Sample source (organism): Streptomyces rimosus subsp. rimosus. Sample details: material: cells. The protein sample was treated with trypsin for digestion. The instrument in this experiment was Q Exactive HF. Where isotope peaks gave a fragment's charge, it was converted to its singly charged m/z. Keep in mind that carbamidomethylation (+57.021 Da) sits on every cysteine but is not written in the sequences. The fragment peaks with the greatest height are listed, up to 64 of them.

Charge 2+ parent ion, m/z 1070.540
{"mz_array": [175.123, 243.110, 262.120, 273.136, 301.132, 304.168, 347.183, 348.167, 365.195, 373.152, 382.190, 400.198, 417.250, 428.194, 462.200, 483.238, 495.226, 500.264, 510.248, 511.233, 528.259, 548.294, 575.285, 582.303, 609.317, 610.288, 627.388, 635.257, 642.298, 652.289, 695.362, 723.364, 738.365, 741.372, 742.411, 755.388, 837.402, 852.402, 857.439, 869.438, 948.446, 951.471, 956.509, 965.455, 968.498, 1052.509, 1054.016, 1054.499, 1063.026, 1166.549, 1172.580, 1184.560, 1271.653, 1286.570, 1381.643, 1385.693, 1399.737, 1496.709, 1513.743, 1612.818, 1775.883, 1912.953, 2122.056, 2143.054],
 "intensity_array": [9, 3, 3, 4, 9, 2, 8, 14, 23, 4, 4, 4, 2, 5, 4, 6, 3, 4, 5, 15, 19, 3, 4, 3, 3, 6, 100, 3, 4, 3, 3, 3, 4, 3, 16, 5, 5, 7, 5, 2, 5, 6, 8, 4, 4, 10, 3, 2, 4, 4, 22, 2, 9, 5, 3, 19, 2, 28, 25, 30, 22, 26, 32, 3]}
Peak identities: y3 +LER = 417.250; y5 +PL = 627.388; y6 +D = 742.411; y7 +D = 857.439; y8 +V = 956.509; y10 +TD = 1172.580; y11 +V = 1271.653; y12 +N = 1385.693; y13 +Q = 1513.743; y14 +V = 1612.818; y15 +Y = 1775.883; y16 +H = 1912.953; b3 +QVH = 365.195; b4 +Y = 528.259; b6 +VQ = 755.388; b7 +N = 869.438; b8 +V = 968.498; b10 +TD = 1184.560; y9-NH3 = 1054.499; y13-NH3 = 1496.709; b3-H2O = 347.183; b3-NH3 = 348.167; b4-H2O = 510.248; b4-NH3 = 511.233; b5-H2O = 609.317; b6-NH3 = 738.365; b7-NH3 = 852.402; b8-NH3 = 951.471; b9-NH3 = 1052.509; b10-H2O = 1166.549; b12-NH3 = 1381.643; a4 = 500.264; int QN = 243.110; int HY-CO = 273.136; int HY = 301.132; int VHY = 400.198
Sequence: QVHYVQNVTDVDDPLLER
Estimated confidence: confident
Modifications: none | Chemical formula: C93H146N26O32 | Theoretical neutral mass: 2139.0596 Da | Explained intensity: 78% | Bond coverage: 12 of 17 | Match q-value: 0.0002 | Organism: Streptomyces rimosus | Precursor neutral mass: 2139.065 Da